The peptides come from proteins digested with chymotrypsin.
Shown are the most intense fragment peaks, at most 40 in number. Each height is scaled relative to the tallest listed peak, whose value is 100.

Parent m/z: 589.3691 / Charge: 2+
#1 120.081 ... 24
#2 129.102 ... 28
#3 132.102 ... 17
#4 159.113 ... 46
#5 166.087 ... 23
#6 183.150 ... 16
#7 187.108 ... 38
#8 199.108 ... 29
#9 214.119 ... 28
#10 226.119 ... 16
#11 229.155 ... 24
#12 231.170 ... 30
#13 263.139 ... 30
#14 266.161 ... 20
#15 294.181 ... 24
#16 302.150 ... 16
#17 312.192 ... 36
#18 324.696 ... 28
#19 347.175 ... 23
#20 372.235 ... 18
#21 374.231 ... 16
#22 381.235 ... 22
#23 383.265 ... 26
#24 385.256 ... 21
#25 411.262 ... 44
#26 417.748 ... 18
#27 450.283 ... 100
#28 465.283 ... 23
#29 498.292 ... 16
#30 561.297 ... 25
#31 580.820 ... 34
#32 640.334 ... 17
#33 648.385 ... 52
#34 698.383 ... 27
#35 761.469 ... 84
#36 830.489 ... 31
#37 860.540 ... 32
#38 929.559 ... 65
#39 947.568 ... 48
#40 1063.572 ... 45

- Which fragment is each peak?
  [(132.102, "y1 +L"), (231.170, "y2 +V"), (266.161, "b2 +KH"), (450.283, "b4 +AI"), (648.385, "b6 +PT"), (324.696, "b6^2"), (761.469, "b7 +L"), (381.235, "b7^2"), (860.540, "b8 +V"), (947.568, "b9 +S"), (372.235, "b7-H2O^2"), (929.559, "b9-H2O"), (465.283, "b9-H2O^2"), (159.113, "int VS-CO"), (187.108, "int VS"), (199.108, "int PT"), (294.181, "int IPT-H2O"), (312.192, "int IPT"), (411.262, "int PTLV"), (498.292, "int PTLVS")]

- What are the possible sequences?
  KHAIPTLVSVL, 0.99

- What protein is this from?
  Deoxyhypusine hydroxylase (dohh-1, Q17949), residues 73 to 83.

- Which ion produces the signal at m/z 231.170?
  m/z 231.170 is assigned as y2, that is, the last 2 residues (VL), charge 1+.

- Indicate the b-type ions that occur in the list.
  b2, b4, b6, b7, b8 and b9.

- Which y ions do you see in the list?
  y1 and y2.